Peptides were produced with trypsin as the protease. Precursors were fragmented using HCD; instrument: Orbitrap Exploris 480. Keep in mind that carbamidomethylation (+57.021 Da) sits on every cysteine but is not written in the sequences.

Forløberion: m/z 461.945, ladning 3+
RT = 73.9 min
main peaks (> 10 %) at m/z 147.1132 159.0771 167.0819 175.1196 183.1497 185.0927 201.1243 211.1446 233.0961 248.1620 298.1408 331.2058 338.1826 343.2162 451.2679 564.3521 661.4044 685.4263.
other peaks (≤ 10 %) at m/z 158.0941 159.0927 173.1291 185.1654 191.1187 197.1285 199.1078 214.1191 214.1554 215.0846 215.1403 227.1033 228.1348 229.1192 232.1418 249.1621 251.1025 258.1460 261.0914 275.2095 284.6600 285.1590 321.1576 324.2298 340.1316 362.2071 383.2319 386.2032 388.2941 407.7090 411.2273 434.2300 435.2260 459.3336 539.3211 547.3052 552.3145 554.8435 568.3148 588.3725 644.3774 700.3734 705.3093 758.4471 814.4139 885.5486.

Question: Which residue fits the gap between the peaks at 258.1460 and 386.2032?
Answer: Difference 128.0572, in line with glutamine (Q) (residue mass 128.0586).

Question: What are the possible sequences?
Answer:
1. TGVQISLPEAIKK [very strong, 99%]

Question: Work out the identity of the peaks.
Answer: 147.1132 is y1 | 159.0771 is b2 | 258.1460 is b3 | 275.2095 is y2 | 343.2162 is y6^2 | 386.2032 is b4 | 388.2941 is y3 | 459.3336 is y4 | 554.8435 is y10-H2O^2 | 568.3148 is b6-H2O | 588.3725 is y5 | 685.4263 is y6 | 885.5486 is y8

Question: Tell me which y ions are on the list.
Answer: y1, y2, y3, y4, y5, y6 and y8.